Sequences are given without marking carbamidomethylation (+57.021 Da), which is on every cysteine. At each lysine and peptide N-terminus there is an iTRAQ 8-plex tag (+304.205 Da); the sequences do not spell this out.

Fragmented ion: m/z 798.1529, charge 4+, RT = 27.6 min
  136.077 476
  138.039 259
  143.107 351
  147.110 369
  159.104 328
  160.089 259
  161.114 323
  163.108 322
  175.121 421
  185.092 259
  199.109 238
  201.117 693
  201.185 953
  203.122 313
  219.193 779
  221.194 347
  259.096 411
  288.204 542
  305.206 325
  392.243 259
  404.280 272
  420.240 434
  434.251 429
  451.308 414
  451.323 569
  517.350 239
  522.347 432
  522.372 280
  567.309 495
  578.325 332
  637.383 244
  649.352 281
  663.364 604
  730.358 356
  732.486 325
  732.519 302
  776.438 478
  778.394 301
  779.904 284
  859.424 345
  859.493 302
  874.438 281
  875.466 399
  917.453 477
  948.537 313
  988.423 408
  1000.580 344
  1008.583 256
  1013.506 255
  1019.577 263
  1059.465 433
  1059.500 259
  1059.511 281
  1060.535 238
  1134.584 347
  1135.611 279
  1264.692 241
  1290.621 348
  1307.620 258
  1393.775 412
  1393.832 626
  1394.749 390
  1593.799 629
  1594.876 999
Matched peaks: y1 (451.32) | y5 (1000.58) | y10++ (779.90) | y13++ (917.45) | b1 (420.24) | b2 (567.31) | b3 (730.36) | b4 (859.42) | b6 (1059.50) | y8-NH3++ (663.36) | a1 (392.24) | imm Y (136.08)
Best candidate: DFYEEAPSISGMSEQDVTEYRK
Confidence: 0.90
Lower-ranked matches: none
PTMs: only the fixed ones; Formula: C125[13C]14H213N33[15N]2O48S; Calculated mass: 3188.5433 Da; Bond coverage: 9 of 21; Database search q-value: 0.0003

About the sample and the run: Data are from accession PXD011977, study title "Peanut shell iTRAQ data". This sample is of Arachis hypogaea origin. Sample conditions: run type: fraction series; material: shell; extract: high-pH reversed-phase peptide fraction; itraq channels: mixed treatment conditions. Proteolysis was carried out with trypsin. Source instrument: TripleTOF 5600.